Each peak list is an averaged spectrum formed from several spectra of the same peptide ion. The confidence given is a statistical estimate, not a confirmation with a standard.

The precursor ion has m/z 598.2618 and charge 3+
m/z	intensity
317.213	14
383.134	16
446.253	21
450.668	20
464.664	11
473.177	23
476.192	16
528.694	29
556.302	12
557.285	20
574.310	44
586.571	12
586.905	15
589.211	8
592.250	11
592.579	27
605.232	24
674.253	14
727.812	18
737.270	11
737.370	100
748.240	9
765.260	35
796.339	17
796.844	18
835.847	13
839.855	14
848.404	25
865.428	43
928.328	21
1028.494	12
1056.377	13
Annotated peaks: 317.21 (y3 +GLK) | 446.25 (y4 +E) | 574.31 (y5 +Q) | 737.37 (y6 +Y) | 865.43 (y7 +Q) | 1028.49 (y8 +Y) | 727.81 (y11^2 +HEC[+57.0215]) | 796.34 (y12^2 +H) | 839.86 (y13^2 +S) | 476.19 (b4) | 605.23 (b5 +E) | 765.26 (b6 +C[+57.0215]) | 383.13 (b6^2) | 928.33 (b7 +Y) | 464.66 (b7^2) | 1056.38 (b8 +Q) | 528.69 (b8^2) | 674.25 (b10^2 +YQ) | 556.30 (y5-H2O) | 557.29 (y5-NH3) | 848.40 (y7-NH3) | 748.24 (b6-NH3) | 737.27 (a6) | 592.25 (precursor-H2O^3) | 592.58 (precursor-NH3^3) | 796.84 (y12^2 isotope)
Candidates, best first:
- NSHHEC[+57.0215]YQYQEGLK: 99%
Mods: carbamidomethylation on C6 | Calculated mass: 1791.7635 Da

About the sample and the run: Taxon: Zea mays. Fragmented by CID.